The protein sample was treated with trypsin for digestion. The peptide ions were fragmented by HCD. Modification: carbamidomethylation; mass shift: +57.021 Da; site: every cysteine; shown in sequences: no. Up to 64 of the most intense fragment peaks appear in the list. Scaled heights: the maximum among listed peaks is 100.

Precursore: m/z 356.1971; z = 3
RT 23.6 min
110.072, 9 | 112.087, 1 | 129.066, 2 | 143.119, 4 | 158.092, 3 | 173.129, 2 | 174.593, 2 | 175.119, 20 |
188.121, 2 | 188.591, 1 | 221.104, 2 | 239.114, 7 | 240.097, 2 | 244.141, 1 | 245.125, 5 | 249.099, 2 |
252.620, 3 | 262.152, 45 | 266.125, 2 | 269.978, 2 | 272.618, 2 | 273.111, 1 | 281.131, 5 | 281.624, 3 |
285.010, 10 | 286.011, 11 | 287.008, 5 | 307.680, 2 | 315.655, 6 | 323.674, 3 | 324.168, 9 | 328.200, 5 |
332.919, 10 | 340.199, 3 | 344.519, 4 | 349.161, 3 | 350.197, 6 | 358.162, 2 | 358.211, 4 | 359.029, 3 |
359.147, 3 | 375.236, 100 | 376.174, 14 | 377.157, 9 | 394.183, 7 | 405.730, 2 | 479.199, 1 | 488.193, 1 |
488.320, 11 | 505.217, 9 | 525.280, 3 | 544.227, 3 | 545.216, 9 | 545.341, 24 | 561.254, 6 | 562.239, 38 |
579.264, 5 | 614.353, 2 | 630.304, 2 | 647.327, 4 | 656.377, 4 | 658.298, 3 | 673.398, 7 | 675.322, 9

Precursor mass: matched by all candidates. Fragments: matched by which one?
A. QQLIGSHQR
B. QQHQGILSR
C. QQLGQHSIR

Option B.

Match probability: 0.99
Peak assignments: y1 +R = 175.119, y2 +S = 262.152, y3 +L = 375.236, y3++ = 188.121, y4 +I = 488.320, y5 +G = 545.341, y6 +Q = 673.398, y7++ +H = 405.730, b3 +QQH = 394.183, b5 +QG = 579.264, y1-NH3 = 158.092, y2-H2O = 244.141, y2-NH3 = 245.125, y3-NH3 = 358.211, y6-NH3 = 656.377, y6-H2O++ = 328.200, b2-H2O = 239.114, b2-NH3 = 240.097, b3-H2O = 376.174, b3-NH3 = 377.157, b3-H2O++ = 188.591, b4-NH3 = 505.217, b4-H2O++ = 252.620, b5-H2O = 561.254, b5-NH3 = 562.239, b5-H2O++ = 281.131, b5-NH3++ = 281.624, b6-NH3 = 675.322, precursor-H2O+++ = 350.197, internal QH = 266.125, imm(H) = 110.072, imm(R-NH3) = 112.087